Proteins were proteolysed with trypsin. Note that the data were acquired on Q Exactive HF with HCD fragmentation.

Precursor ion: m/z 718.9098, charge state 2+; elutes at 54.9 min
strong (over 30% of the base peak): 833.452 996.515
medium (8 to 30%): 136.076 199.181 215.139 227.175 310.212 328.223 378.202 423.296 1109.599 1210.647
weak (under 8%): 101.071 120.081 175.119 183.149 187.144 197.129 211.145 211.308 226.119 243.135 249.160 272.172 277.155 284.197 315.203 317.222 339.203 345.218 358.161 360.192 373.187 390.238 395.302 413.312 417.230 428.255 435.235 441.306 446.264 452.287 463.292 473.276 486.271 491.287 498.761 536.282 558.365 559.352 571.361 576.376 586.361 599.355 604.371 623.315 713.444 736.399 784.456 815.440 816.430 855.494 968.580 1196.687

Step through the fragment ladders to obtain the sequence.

The precursor m/z of 718.9098 at charge 2+ translates to a neutral mass of 1435.805 Da.

y-ion ladder, read starting at the C-terminus, from H2O plus a proton (19.018):
y1 175.119: +156.101 = R
y2 272.172: +97.053 = P
y3 435.235: +163.063 = Y
y4 536.282: +101.047 = T
y5 623.315: +87.033 = S
y6 736.399: +113.084 = L/I
y7 833.452: +97.053 = P
y8 996.515: +163.063 = Y
y9 1109.599: +113.084 = L/I
y10 1210.647: +101.048 = T
Gap from the last y ion to MH+: 226.17 = maybe L/I + L/I

b-ion ladder, read starting at the N-terminus, from a single proton (1.007):
b2 227.175: +226.168 = maybe L/I + L/I
b3 328.223: +101.048 = T
b4 441.306: +113.083 = L/I
b5 604.371: +163.065 = Y

The steps fix [226.168 Da]TLYPLSTYPR, where a mass stands for residues that they leave open. Each L may be isoleucine.

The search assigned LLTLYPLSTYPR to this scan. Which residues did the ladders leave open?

LL weighs 226.168, for the gap of 226.168.
Its calculated mass is 1435.808 Da, and the precursor gives 1435.805.

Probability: 0.99
Fragment matches: 136.076 (Y immonium); 175.119 (y1); 183.149 (int(PL-CO)); 187.144 (int(LT-CO)); 197.129 (int(LT-H2O)); 199.181 (a2); 211.145 (int(PL)); 215.139 (int(LT)); 227.175 (b2); 249.160 (int(LY-CO)); 272.172 (y2); 277.155 (int(LY)); 310.212 (b3-H2O); 328.223 (b3); 360.192 (y6-NH3++); 378.202 (int(TLY)); 413.312 (a4); 417.230 (y7++); 423.296 (b4-H2O); 435.235 (y3); 441.306 (b4); 491.287 (int(LTLY)); 498.761 (y8++); 536.282 (y4); 576.376 (a5); 586.361 (b5-H2O); 604.371 (b5); 623.315 (y5); 736.399 (y6); 815.440 (y7-H2O); 816.430 (y7-NH3); 833.452 (y7); 996.515 (y8); 1109.599 (y9); 1210.647 (y10)